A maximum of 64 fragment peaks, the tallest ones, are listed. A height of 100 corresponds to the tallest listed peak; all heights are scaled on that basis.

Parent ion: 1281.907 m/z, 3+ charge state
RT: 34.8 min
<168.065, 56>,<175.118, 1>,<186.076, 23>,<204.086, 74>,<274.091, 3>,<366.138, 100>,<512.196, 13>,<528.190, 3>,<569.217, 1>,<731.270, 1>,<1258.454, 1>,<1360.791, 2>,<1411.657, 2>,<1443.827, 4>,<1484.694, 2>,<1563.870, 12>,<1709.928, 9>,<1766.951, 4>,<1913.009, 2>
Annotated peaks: nothing assigned
Candidates, best first: no confident match

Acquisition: Cleaved with trypsin. Fragmentation = HCD.